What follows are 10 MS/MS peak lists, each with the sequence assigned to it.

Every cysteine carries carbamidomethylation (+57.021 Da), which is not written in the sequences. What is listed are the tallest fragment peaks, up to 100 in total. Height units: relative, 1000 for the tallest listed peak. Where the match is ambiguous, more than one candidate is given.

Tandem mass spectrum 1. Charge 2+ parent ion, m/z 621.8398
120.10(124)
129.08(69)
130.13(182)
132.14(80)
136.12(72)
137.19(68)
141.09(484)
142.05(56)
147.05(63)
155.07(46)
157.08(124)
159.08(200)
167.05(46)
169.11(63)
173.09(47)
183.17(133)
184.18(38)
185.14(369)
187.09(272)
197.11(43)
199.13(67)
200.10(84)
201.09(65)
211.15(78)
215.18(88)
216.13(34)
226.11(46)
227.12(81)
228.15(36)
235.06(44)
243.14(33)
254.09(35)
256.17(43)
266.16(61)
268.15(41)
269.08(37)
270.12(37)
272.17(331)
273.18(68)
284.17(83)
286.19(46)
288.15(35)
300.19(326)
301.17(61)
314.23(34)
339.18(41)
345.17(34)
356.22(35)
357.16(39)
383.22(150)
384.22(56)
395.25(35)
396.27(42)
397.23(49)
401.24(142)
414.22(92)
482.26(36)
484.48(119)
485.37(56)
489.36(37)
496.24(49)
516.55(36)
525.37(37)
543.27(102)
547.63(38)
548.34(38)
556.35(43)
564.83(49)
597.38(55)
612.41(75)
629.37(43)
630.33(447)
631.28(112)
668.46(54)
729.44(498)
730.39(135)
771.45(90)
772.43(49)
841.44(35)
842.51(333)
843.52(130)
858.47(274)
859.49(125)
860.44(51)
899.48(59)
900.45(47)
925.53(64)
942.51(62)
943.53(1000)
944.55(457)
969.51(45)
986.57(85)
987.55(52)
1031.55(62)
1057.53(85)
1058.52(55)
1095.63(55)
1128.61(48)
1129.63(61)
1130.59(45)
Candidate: LWTLVSEQTR[+10.0083]
Confidence: 0.99
Matched peaks: 159.08 Imm-W, 185.14 y(1)+, 268.15 y(2)-H2O+, 272.17 a(2)+, 286.19 y(2)+, 300.19 b(2)+, 383.22 b(3)-H2O+, 396.27 y(3)-H2O+, 397.23 y(3)-NH3+, 401.24 b(3)+, 414.22 y(3)+, 496.24 b(4)-H2O+, 525.37 y(4)-H2O+, 543.27 y(4)+, 612.41 y(5)-H2O+, 630.33 y(5)+, 631.28 y(5)+ 13C, 729.44 y(6)+, 730.39 y(6)+ 13C, 842.51 y(7)+, 843.52 y(7)+ 13C, 925.53 y(8)-H2O+, 943.53 y(8)+, 944.55 y(8)+ 13C, 1129.63 y(9)+, 1130.59 y(9)+ 13C

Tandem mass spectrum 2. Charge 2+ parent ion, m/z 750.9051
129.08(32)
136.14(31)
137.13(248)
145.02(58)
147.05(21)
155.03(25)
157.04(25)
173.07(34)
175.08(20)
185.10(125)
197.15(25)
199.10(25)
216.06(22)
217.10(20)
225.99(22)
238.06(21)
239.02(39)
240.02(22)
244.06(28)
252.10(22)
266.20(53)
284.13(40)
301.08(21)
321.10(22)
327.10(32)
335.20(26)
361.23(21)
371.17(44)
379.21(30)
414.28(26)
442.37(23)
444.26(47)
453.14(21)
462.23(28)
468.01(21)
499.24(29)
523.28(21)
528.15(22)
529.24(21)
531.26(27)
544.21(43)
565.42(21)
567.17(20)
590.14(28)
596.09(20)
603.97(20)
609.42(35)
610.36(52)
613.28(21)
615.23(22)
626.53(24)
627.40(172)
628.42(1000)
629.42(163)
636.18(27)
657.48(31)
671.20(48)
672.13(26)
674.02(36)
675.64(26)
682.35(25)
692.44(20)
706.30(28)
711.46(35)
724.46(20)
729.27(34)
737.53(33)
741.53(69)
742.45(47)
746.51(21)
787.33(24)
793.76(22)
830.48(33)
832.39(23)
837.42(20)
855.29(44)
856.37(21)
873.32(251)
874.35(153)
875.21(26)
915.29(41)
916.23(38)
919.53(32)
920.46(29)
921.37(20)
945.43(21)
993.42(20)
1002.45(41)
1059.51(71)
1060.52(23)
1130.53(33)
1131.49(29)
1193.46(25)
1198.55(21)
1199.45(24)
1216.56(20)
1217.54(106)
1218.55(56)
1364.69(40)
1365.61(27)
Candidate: K[+8.0142]FSAGGDSDPPLK[+8.0142]R[+10.0083]
Confidence: 0.99
Matched peaks: 185.10 y(1)+, 266.20 b(2)-H2O+, 284.13 b(2)+, 321.10 y(2)+, 371.17 b(3)+, 414.28 a(4)+, 499.24 b(5)+, 531.26 y(4)+, 610.36 y(5)-H2O+, 628.42 y(5)+, 629.42 y(5)+ 13C, 671.20 b(7)+, 672.13 b(7)+ 13C, 830.48 y(7)+, 855.29 b(9)-H2O+, 873.32 b(9)+, 874.35 b(9)+ 13C, 945.43 y(8)+, 1002.45 y(9)+, 1059.51 y(10)+, 1060.52 y(10)+ 13C, 1130.53 y(11)+, 1131.49 y(11)+ 13C, 1217.54 y(12)+, 1218.55 y(12)+ 13C, 1364.69 y(13)+, 1365.61 y(13)+ 13C

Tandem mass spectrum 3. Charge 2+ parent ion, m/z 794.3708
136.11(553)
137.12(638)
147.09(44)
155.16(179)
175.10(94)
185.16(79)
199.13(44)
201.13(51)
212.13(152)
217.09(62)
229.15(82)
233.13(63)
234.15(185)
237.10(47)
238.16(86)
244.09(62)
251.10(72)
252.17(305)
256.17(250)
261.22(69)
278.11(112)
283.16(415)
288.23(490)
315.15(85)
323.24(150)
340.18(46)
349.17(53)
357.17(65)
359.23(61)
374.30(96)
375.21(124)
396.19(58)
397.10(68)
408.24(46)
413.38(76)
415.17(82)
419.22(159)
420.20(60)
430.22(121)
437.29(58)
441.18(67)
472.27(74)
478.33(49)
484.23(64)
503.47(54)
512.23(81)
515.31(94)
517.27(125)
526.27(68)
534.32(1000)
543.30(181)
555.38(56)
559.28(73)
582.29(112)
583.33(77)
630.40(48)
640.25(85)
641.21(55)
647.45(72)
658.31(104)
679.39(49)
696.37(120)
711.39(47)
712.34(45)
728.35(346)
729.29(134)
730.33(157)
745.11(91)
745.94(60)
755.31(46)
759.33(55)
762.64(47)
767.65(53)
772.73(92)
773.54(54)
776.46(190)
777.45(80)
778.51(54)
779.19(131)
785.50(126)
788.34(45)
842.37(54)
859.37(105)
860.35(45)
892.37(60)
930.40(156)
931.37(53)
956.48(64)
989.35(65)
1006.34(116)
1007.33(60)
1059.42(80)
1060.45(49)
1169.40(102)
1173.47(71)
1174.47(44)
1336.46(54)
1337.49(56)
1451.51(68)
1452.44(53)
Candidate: K[+8.0142]DYNEAYNYYTK[+8.0142]
Confidence: 0.99
Matched peaks: 136.11 Imm-Y, 137.12 y(1)-H2O+, 155.16 y(1)+, 234.15 b(2)-H2O+, 238.16 y(2)-H2O+, 252.17 b(2)+, 256.17 y(2)+, 397.10 b(3)-H2O+, 415.17 b(3)+, 419.22 y(3)+, 420.20 y(3)+ 13C, 430.22 y(6)++, 512.23 b(4)-NH3+, 582.29 y(4)+, 640.25 b(5)-H2O+, 658.31 b(5)+, 679.39 y(5)-NH3+, 696.37 y(5)+, 711.39 b(6)-H2O+, 785.50 precursor-H2O++, 842.37 y(6)-NH3+, 859.37 y(6)+, 860.35 y(6)+ 13C, 892.37 b(7)+, 930.40 y(7)+, 931.37 y(7)+ 13C, 989.35 b(8)-NH3+, 1006.34 b(8)+, 1007.33 b(8)+ 13C, 1059.42 y(8)+, 1060.45 y(8)+ 13C, 1169.40 b(9)+, 1173.47 y(9)+, 1174.47 y(9)+ 13C

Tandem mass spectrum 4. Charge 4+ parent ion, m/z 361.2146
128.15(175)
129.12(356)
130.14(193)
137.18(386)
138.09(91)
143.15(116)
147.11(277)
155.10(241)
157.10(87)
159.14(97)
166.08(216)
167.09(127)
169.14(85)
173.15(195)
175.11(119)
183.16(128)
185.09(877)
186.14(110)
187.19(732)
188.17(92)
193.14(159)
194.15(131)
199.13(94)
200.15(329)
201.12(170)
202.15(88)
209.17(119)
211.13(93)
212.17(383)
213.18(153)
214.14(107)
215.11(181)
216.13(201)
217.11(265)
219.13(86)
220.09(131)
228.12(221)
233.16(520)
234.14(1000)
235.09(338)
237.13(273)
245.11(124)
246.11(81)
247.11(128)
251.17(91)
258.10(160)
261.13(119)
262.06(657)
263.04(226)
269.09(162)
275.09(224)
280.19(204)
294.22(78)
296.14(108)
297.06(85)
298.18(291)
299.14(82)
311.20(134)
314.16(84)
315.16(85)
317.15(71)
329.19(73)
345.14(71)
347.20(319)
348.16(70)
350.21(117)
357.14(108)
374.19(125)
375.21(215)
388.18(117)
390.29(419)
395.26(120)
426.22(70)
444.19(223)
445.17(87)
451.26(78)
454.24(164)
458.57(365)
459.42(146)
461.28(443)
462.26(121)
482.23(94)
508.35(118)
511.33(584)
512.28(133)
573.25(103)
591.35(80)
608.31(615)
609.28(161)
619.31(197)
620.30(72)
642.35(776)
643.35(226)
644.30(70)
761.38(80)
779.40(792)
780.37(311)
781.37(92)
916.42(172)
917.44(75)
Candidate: LVTLVHHMGGVIR[+10.0083]
Confidence: 0.99
Matched peaks: 185.09 y(1)+, 280.19 y(2)-H2O+, 296.14 b(3)-H2O+, 298.18 y(2)+, 314.16 b(3)+, 390.29 y(7)++, 454.24 y(4)+, 458.57 y(8)++, 508.35 b(5)-H2O+ or y(9)++, 511.33 y(5)+, 512.28 y(5)+ 13C, 642.35 y(6)+, 643.35 y(6)+ 13C, 779.40 y(7)+, 780.37 y(7)+ 13C, 916.42 y(8)+, 917.44 y(8)+ 13C

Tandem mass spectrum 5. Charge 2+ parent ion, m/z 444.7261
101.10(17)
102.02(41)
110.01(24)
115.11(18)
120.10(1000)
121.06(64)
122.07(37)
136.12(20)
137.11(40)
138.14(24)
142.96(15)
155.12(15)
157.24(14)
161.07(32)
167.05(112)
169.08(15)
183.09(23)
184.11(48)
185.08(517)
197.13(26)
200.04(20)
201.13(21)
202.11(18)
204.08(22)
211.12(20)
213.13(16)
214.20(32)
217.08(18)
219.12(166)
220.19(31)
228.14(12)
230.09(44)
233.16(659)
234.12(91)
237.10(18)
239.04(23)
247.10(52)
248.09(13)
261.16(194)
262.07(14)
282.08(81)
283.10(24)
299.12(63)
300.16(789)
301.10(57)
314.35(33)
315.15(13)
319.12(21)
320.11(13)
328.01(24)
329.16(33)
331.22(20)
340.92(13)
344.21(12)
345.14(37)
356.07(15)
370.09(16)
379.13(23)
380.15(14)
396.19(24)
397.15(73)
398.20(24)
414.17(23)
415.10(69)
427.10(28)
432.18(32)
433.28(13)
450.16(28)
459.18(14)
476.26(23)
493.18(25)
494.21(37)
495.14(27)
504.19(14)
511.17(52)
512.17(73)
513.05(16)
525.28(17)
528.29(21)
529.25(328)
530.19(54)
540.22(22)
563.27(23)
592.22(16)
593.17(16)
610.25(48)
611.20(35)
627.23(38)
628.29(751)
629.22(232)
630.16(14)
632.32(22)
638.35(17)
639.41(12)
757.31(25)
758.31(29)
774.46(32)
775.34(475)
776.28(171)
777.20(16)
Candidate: IFVNDDR[+10.0083]
Confidence: 0.99
Matched peaks: 120.10 Imm-F, 167.05 y(1)-H2O+, 185.08 y(1)+, 233.16 a(2)+, 261.16 b(2)+, 282.08 y(2)-H2O+, 300.16 y(2)+, 397.15 y(3)-H2O+, 415.10 y(3)+, 511.17 y(4)-H2O+, 512.17 y(4)-NH3+, 513.05 y(4)-NH3+ 13C, 529.25 y(4)+, 530.19 y(4)+ 13C, 610.25 y(5)-H2O+, 628.29 y(5)+, 629.22 y(5)+ 13C, 757.31 y(6)-H2O+, 758.31 y(6)-NH3+, 775.34 y(6)+, 776.28 y(6)+ 13C

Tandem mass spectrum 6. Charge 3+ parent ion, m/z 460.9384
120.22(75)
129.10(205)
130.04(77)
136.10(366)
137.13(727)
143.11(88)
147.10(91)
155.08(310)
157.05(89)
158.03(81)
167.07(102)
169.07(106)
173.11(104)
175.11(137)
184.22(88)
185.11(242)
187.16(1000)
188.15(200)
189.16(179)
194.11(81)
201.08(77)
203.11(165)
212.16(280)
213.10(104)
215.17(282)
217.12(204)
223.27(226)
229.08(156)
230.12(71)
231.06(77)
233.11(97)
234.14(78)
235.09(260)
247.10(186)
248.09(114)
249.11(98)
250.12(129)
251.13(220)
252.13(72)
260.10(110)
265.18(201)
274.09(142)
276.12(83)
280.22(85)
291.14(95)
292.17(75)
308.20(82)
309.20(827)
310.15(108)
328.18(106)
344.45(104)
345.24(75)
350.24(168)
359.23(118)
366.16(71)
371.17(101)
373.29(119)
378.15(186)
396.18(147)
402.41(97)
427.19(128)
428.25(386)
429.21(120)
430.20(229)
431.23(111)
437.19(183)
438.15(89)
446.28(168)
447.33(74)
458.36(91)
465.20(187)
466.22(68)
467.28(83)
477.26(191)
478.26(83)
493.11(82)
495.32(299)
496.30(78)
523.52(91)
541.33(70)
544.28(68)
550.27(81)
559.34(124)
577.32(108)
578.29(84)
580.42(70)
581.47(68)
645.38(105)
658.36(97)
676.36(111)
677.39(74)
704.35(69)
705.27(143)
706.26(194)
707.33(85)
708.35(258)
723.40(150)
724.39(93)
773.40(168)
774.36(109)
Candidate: K[+8.0142]QMVIDVLHPGK[+8.0142]
Confidence: 0.99
Matched peaks: 137.13 y(1)-H2O+, 155.08 y(1)+, 194.11 y(2)-H2O+, 212.16 y(2)+, 265.18 b(2)+, 309.20 y(3)+, 396.18 b(3)+, 428.25 y(4)-H2O+, 446.28 y(4)+, 477.26 b(4)-H2O+, 495.32 b(4)+, 496.30 b(4)+ 13C, 541.33 y(5)-H2O+, 559.34 y(5)+, 580.42 a(5)+, 658.36 y(6)+, 723.40 b(6)+, 773.40 y(7)+, 774.36 y(7)+ 13C

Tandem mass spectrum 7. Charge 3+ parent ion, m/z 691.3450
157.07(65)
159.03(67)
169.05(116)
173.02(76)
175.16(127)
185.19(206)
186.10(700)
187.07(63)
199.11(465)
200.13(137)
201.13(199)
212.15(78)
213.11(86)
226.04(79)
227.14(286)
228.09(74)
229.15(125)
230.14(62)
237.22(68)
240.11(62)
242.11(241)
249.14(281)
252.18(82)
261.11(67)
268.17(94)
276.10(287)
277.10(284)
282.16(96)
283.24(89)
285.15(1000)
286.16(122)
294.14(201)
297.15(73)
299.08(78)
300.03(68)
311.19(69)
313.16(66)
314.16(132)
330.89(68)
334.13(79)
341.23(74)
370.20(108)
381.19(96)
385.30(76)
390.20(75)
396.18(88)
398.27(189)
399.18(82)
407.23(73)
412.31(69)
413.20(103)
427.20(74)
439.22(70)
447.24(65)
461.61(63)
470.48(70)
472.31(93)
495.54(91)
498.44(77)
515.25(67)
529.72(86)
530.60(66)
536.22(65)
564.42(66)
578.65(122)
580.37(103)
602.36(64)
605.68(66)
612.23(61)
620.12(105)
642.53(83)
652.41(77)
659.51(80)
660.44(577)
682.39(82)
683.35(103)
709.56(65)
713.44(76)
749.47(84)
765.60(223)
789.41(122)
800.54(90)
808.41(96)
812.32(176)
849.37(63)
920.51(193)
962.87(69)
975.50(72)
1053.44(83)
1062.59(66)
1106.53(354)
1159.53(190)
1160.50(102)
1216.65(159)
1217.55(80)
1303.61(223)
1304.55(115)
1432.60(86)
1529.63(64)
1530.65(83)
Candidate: LIANMPESGPSYEFHLTR[+10.0083]
Confidence: 0.99
Matched peaks: 185.19 y(1)+, 199.11 a(2)+, 227.14 b(2)+, 268.17 y(2)-H2O+, 286.16 y(2)+, 381.19 y(3)-H2O+, 412.31 b(4)+, 515.25 a(5)+, 536.22 y(4)+, 580.37 y(9)++, 652.41 y(11)++, 683.35 y(5)+, 765.60 y(13)++, 812.32 y(6)+, 975.50 y(7)+, 1062.59 y(8)+, 1159.53 y(9)+, 1160.50 y(9)+ 13C, 1216.65 y(10)+, 1217.55 y(10)+ 13C, 1303.61 y(11)+, 1304.55 y(11)+ 13C, 1432.60 y(12)+, 1529.63 y(13)+

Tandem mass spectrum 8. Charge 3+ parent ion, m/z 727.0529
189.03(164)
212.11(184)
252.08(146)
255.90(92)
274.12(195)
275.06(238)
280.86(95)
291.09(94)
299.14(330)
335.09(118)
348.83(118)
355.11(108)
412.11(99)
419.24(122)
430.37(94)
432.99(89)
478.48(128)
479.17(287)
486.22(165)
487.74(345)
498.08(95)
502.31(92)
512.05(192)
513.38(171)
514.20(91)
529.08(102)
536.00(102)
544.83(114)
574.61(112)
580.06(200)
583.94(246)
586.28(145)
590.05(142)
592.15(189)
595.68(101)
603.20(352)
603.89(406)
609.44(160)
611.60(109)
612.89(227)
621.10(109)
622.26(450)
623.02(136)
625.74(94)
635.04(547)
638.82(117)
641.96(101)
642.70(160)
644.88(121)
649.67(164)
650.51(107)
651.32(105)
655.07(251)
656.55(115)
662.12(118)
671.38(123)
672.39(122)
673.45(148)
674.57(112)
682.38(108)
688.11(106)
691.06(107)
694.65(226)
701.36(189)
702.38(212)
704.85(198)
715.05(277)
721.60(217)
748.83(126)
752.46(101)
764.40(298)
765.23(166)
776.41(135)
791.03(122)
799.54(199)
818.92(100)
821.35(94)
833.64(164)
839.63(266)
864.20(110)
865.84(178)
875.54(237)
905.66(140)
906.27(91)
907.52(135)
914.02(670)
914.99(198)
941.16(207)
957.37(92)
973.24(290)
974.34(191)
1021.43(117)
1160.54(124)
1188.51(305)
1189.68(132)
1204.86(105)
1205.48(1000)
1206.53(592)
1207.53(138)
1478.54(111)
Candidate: DTK[+8.0142]PNHHK[+8.0142]PSSAVNHTISGK[+8.0142]
Confidence: 0.99
Matched peaks: 189.03 a(2)+, 212.11 y(2)+, 299.14 y(3)+, 412.11 y(4)+, 487.74 b(8)++, 513.38 y(5)+, 580.06 b(10)++, 603.20 y(12)++, 671.38 y(13)++, 701.36 b(6)+, 764.40 y(7)+, 765.23 y(7)+ 13C, 821.35 b(7)-NH3+, 914.02 y(17)++, 941.16 b(17)++, 1021.43 y(10)+, 1205.48 y(12)+, 1206.53 y(12)+ 13C

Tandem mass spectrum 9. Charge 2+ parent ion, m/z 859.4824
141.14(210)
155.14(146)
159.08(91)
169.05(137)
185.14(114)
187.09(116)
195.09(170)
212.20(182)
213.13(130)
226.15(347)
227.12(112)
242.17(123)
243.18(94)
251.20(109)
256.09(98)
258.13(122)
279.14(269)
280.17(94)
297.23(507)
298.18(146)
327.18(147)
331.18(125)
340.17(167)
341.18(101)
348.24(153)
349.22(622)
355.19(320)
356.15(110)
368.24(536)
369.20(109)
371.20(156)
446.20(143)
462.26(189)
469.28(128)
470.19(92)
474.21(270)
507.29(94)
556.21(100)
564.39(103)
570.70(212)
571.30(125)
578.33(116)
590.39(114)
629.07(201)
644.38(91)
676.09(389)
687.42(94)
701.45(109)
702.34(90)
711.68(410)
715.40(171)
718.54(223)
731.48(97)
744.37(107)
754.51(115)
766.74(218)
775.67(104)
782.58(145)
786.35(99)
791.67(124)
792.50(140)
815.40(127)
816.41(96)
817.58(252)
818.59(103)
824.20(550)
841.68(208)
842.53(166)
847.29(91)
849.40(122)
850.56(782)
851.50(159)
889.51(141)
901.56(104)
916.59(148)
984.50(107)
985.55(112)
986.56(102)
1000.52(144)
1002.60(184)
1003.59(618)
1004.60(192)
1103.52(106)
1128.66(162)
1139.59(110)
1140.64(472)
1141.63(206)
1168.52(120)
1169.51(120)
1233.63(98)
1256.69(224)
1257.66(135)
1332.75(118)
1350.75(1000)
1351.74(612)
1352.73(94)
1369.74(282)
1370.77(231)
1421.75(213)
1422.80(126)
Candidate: APQAPLHSVVQQLHGK[+8.0142]
Confidence: 0.99
Matched peaks: 141.14 a(2)+, 155.14 y(1)+, 169.05 b(2)+, 195.09 y(2)-NH3+, 212.20 y(2)+, 279.14 b(3)-H2O+, 297.23 b(3)+, 331.18 y(3)-H2O+, 340.17 a(4)+, 349.22 y(3)+, 368.24 b(4)+, 369.20 b(4)+ 13C, 462.26 y(4)+, 578.33 b(6)+, 590.39 y(5)+, 676.09 y(12)++, 687.42 a(7)+, 711.68 y(13)++, 715.40 b(7)+, 718.54 y(6)+, 775.67 y(14)++, 817.58 y(7)+, 818.59 y(7)+ 13C, 824.20 y(15)++, 850.56 precursor-H2O++, 901.56 b(9)+, 916.59 y(8)+, 985.55 y(9)-H2O+, 1000.52 b(10)+, 1003.59 y(9)+, 1004.60 y(9)+ 13C, 1128.66 b(11)+, 1140.64 y(10)+, 1141.63 y(10)+ 13C, 1256.69 b(12)+, 1257.66 b(12)+ 13C, 1332.75 y(12)-H2O+, 1350.75 y(12)+, 1351.74 y(12)+ 13C, 1369.74 b(13)+, 1370.77 b(13)+ 13C, 1421.75 y(13)+, 1422.80 y(13)+ 13C

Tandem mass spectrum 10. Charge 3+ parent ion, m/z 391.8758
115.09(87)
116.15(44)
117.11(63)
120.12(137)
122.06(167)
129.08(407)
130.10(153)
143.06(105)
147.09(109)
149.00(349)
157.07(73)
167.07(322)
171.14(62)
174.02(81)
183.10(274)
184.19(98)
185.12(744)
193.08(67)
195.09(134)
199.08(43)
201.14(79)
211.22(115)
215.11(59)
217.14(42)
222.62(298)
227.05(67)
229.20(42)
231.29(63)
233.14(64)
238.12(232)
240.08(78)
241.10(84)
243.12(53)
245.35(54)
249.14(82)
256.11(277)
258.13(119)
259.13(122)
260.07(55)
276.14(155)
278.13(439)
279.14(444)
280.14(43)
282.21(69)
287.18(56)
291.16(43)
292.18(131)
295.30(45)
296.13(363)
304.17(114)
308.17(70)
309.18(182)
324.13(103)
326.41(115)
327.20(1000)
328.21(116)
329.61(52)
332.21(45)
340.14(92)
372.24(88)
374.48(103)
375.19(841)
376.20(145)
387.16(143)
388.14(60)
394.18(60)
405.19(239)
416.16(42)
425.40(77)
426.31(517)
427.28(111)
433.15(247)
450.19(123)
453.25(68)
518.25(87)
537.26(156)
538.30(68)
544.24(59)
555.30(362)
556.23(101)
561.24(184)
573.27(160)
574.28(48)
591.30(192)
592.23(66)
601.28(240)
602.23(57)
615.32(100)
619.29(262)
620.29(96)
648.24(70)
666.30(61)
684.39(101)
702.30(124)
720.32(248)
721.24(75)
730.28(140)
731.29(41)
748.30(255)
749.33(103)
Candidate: ER[+10.0083]PPEEVAAR[+10.0083]
Confidence: 0.99
Matched peaks: 167.07 y(1)-H2O+, 185.12 y(1)+, 238.12 y(2)-H2O+, 256.11 y(2)+, 278.13 y(5)++, 279.14 b(2)-NH3+, 296.13 b(2)+, 309.18 y(3)-H2O+, 327.20 y(3)+, 426.31 y(4)+, 427.28 y(4)+ 13C, 555.30 y(5)+, 556.23 y(5)+ 13C, 601.28 b(5)-H2O+, 619.29 b(5)+, 620.29 b(5)+ 13C, 684.39 y(6)+, 730.28 b(6)-H2O+, 748.30 b(6)+, 749.33 b(6)+ 13C

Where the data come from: Material from Homo sapiens was analysed. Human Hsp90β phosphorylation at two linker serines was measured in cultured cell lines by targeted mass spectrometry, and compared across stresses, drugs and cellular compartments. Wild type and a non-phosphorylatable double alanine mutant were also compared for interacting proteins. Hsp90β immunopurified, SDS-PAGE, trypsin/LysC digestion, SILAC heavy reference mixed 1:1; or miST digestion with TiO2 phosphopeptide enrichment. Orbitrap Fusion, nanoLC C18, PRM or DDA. The mass spectrometer was Orbitrap Fusion. Low-resolution MS/MS; allow 0.5 m/z on fragment masses.